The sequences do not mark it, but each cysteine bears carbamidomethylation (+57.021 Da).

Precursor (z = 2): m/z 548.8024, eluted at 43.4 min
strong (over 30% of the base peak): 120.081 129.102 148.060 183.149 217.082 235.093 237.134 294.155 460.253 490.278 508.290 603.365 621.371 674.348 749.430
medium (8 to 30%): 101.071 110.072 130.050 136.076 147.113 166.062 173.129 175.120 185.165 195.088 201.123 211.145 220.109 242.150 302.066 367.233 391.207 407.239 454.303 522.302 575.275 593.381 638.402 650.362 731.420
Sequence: VHGLTLQISE (high, 99%)
Elemental formula: C48H81N13O16
Calculated monoisotopic mass: 1095.5924 Da
Error: -2.0 ppm
Bond coverage: 8 of 9
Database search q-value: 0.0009
Source protein: Monofunctional C1-tetrahydrofolate synthase, mitochondrial (Mthfd1l, Q3V3R1)
Location: 152-161
Precursor neutral mass: 1095.590 Da
Peptide ends: one end was not made by the enzyme
Identified fragments: {"101.071": "Imm-Q", "110.072": "Imm-H", "130.050": "y1-H2O", "148.060": "y1", "173.129": "internal IS-CO", "195.088": "internal HG", "201.123": "internal IS", "217.082": "y2-H2O", "235.093": "y2", "237.134": "b2", "242.150": "internal LQ", "294.155": "b3", "407.239": "b4", "490.278": "b5-H2O", "508.290": "b5", "593.381": "a6", "603.365": "b6-H2O", "621.371": "b6", "731.420": "b7-H2O", "749.430": "b7"}

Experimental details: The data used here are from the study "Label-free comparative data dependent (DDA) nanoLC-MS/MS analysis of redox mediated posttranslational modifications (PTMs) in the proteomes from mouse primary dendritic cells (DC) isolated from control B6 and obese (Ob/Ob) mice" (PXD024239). Source species: Mus musculus. The peptides come from proteins digested with trypsin. Measurements were performed with Q Exactive HF as the instrument.